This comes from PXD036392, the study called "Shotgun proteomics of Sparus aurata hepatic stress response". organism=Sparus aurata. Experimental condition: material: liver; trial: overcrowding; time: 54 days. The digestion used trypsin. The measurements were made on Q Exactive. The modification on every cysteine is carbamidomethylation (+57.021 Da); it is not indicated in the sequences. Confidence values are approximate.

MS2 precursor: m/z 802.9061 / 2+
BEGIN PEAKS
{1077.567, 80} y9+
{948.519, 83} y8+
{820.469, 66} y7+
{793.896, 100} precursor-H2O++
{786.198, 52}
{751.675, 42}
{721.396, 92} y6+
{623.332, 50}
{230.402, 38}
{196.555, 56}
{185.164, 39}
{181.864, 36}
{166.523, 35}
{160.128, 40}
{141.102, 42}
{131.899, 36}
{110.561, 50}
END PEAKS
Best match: QSGPSAEQVVATFQR
Confidence in the match: fairly high
Modified residues: none
From protein: Prefoldin subunit 2 (PFDN2, A0A671VI89)
Position in protein: 20-34
Residues whose order the peaks leave open: Q1-A6, V10-R15